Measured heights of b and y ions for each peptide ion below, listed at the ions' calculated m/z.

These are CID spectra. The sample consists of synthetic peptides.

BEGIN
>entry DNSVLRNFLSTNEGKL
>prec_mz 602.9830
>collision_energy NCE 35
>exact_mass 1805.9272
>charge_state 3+
230.077 | 8 b(2)+
260.197 | 3 y(2)+
317.218 | 9 y(3)+
331.179 | 2 y(6)++
343.185 | 2 b(6)++
374.695 | 5 y(7)++
400.206 | 2 b(7)++
416.178 | 6 b(4)+
431.237 | 6 y(8)++
446.261 | 9 y(4)+
473.741 | 32 b(8)++
504.772 | 4 y(9)++
529.262 | 5 b(5)+
530.283 | 50 b(9)++
560.304 | 15 y(5)+
561.793 | 7 y(10)++
573.799 | 21 b(10)++
624.323 | 2 b(11)++
639.844 | 12 y(11)++
661.352 | 18 y(6)+
681.344 | 6 b(12)++
685.363 | 4 b(6)+
696.386 | 44 y(12)++
745.920 | 24 y(13)++
748.384 | 93 y(7)+
774.376 | 11 b(14)++
789.436 | 55 y(14)++
799.406 | 4 b(7)+
838.424 | 100 b(15)++
846.457 | 2 y(15)++
861.468 | 16 y(8)+
946.474 | 13 b(8)+
1059.558 | 7 b(9)+
1146.590 | 2 b(10)+
END

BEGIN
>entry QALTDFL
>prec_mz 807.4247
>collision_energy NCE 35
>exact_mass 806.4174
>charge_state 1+
279.170 | 2 y(2)+
313.187 | 2 b(3)+
414.235 | 4 b(4)+
495.245 | 3 y(4)+
529.262 | 23 b(5)+
608.329 | 6 y(5)+
676.330 | 100 b(6)+
679.366 | 8 y(6)+
END

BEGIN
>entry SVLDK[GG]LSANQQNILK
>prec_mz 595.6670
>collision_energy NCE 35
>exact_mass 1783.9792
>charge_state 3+
187.108 | 7 b(2)+
260.197 | 3 y(2)+
300.192 | 3 b(3)+
415.219 | 2 b(4)+
429.240 | 4 b(7)++
464.759 | 5 b(8)++
487.324 | 3 y(4)+
508.280 | 8 y(9)++
521.780 | 2 b(9)++
564.822 | 6 y(10)++
585.809 | 6 b(10)++
615.382 | 4 y(5)+
649.839 | 2 b(11)++
657.357 | 3 b(5)+
685.891 | 6 y(11)++
706.860 | 2 b(12)++
743.441 | 29 y(6)+
763.402 | 6 b(13)++
770.441 | 6 b(6)+
799.947 | 100 y(13)++
819.944 | 5 b(14)++
857.473 | 5 b(7)+
928.510 | 2 b(8)+
END

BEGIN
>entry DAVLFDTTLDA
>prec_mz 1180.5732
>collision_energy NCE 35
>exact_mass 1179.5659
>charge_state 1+
546.292 | 7 b(5)+
635.288 | 4 y(6)+
661.319 | 5 b(6)+
762.367 | 18 b(7)+
782.357 | 7 y(7)+
863.415 | 49 b(8)+
895.441 | 13 y(8)+
976.499 | 100 b(9)+
994.509 | 4 y(9)+
1091.526 | 87 b(10)+
END

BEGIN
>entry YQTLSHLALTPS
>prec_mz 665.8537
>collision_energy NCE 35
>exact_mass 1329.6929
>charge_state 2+
203.103 | 32 y(2)+
292.129 | 4 b(2)+
304.150 | 30 y(3)+
413.227 | 2 y(8)++
417.234 | 6 y(4)+
422.222 | 1 b(7)++
457.740 | 1 b(8)++
469.769 | 4 y(9)++
488.271 | 5 y(5)+
506.261 | 7 b(4)+
514.282 | 6 b(9)++
520.293 | 4 y(10)++
564.806 | 19 b(10)++
584.322 | 6 y(11)++
593.293 | 6 b(5)+
601.356 | 7 y(6)+
613.332 | 62 b(11)++
730.352 | 4 b(6)+
738.414 | 2 y(7)+
825.446 | 11 y(8)+
843.436 | 5 b(7)+
914.473 | 20 b(8)+
938.531 | 2 y(9)+
1027.557 | 63 b(9)+
1039.578 | 9 y(10)+
1128.605 | 100 b(10)+
END

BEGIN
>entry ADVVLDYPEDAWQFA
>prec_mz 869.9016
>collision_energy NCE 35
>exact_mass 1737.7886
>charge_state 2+
286.140 | 2 b(3)+
365.182 | 2 y(3)+
385.208 | 8 b(4)+
498.292 | 8 b(5)+
551.261 | 12 y(4)+
613.319 | 16 b(6)+
622.298 | 6 y(5)+
737.325 | 12 y(6)+
776.383 | 82 b(7)+
963.421 | 100 y(8)+
1002.478 | 2 b(9)+
1117.505 | 4 b(10)+
1126.484 | 24 y(9)+
1188.542 | 12 b(11)+
1241.511 | 10 y(10)+
1354.595 | 12 y(11)+
1374.621 | 8 b(12)+
1453.663 | 2 y(12)+
1502.680 | 16 b(13)+
END

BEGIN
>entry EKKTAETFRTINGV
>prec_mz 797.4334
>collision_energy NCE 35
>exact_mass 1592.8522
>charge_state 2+
386.240 | 2 b(3)+
394.711 | 1 b(7)++
487.287 | 2 b(4)+
546.296 | 1 b(9)++
558.325 | 3 b(5)+
653.362 | 5 b(11)++
659.383 | 9 y(6)+
668.865 | 23 y(12)++
687.367 | 3 b(6)+
710.383 | 14 b(12)++
732.912 | 19 y(13)++
738.894 | 11 b(13)++
788.415 | 100 b(7)+
806.452 | 5 y(7)+
907.500 | 8 y(8)+
935.483 | 1 b(8)+
1036.542 | 10 y(9)+
1091.584 | 2 b(9)+
1107.579 | 8 y(10)+
1208.627 | 15 y(11)+
1305.716 | 1 b(11)+
1336.722 | 4 y(12)+
END